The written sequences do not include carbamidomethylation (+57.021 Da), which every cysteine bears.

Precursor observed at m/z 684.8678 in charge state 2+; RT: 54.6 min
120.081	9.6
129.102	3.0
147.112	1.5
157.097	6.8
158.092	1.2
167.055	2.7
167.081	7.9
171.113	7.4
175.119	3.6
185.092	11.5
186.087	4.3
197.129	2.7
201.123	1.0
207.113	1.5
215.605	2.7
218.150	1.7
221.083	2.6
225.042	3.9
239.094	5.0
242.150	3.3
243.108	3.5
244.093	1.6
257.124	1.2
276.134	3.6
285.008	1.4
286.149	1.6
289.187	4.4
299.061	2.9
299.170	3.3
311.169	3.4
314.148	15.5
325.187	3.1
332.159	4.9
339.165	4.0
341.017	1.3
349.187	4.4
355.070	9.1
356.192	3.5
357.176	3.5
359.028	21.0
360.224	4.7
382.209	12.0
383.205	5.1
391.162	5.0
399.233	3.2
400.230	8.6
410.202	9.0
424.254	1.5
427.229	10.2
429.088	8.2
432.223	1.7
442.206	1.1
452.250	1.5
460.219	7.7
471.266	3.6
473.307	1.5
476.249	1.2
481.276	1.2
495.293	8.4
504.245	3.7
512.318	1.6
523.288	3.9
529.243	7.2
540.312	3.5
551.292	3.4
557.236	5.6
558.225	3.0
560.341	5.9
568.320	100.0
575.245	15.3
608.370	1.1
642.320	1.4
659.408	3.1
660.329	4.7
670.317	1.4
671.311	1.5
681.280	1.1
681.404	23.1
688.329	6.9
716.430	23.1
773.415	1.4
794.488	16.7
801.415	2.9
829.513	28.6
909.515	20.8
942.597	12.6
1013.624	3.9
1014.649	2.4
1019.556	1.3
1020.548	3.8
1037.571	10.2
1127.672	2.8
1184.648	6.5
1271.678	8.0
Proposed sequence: PSFQDLIPAPAGR, probability 99%
Formula: C62H97N17O18 | Monoisotopic mass: 1367.7197 Da | Share of listed intensity explained: 55% | Cleavages seen: 10 of 12 | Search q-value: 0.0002 | Order taken from the database: P10-G12
Explained peaks: [(175.12, "y(1)"), (400.23, "y(4)"), (471.27, "y(5)"), (568.32, "y(6)"), (681.40, "y(7)"), (794.49, "y(8)"), (909.52, "y(9)"), (1037.57, "y(10)"), (1184.65, "y(11)"), (1271.68, "y(12)"), (185.09, "b(2)"), (332.16, "b(3)"), (460.22, "b(4)"), (575.25, "b(5)"), (688.33, "b(6)"), (801.42, "b(7)"), (158.09, "y(1)-NH3"), (286.15, "y(3)-NH3"), (383.21, "y(4)-NH3"), (551.29, "y(6)-NH3"), (1019.56, "y(10)-H2O"), (1020.55, "y(10)-NH3"), (167.08, "b(2)-H2O"), (314.15, "b(3)-H2O"), (442.21, "b(4)-H2O"), (557.24, "b(5)-H2O"), (558.23, "b(5)-NH3"), (670.32, "b(6)-H2O"), (157.10, "a(2)"), (432.22, "a(4)"), (773.42, "a(7)"), (244.09, "int. QD"), (276.13, "int. FQ"), (357.18, "int. QDL"), (391.16, "int. FQD"), (504.25, "int. FQDL"), (120.08, "immonium F")]

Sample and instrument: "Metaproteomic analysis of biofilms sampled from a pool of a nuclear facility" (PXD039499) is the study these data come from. Proteolysis was carried out with trypsin. Spectra were acquired on Q Exactive HF.